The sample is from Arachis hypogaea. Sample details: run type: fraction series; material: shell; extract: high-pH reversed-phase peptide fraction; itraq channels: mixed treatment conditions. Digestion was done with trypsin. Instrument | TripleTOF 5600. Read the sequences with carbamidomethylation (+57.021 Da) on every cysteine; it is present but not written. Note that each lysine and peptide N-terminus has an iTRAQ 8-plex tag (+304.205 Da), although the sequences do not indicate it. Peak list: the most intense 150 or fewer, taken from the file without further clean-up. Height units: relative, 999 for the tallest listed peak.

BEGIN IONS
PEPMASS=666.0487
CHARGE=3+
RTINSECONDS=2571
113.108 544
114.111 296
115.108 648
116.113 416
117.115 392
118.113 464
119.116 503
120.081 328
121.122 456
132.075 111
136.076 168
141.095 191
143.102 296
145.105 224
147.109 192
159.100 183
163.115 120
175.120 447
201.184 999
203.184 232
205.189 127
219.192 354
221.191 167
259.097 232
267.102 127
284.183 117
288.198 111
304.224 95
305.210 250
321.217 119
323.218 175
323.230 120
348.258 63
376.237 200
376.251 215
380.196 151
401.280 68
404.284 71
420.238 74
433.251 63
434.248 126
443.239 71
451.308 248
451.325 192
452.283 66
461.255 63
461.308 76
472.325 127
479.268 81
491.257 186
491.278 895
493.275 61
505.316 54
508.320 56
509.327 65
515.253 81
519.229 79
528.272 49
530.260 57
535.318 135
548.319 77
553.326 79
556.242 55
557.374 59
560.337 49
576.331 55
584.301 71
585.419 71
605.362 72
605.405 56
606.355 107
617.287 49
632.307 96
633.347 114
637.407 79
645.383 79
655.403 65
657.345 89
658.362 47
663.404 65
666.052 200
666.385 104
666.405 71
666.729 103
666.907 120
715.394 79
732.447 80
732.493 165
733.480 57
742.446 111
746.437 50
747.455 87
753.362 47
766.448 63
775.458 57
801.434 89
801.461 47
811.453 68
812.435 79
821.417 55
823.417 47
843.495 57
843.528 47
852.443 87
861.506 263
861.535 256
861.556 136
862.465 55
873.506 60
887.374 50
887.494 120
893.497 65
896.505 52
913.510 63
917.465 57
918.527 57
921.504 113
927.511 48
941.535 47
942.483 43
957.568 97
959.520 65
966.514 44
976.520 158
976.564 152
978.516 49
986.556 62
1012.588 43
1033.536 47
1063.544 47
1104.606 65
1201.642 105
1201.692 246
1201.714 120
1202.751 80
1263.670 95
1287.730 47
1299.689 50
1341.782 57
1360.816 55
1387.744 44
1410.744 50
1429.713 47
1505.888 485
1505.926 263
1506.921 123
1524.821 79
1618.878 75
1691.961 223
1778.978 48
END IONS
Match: ADPKDEFLALLR
Estimated confidence: 99%
Alternative assignments: nothing close
Mass error: -18.6 ppm | Bond coverage: 10 of 11 | Observed mass: 1995.124 Da
Identified fragments: 491.278 b2, 115.108 reporter, 113.108 reporter, 119.116 reporter, 1505.888 y10, 118.113 reporter, 121.122 reporter, 175.120 y1, 116.113 reporter, 117.115 reporter, 114.111 reporter, 861.506 y7, 1691.961 b10-NH3, 376.251 b1, 732.493 y6, 976.564 y8, 472.325 y4, 921.504 internal PKDEF, 288.198 y2, 585.419 y5, 401.280 y3, 959.520 y8-NH3, 348.258 a1, 843.495 y7-H2O, 560.337 a3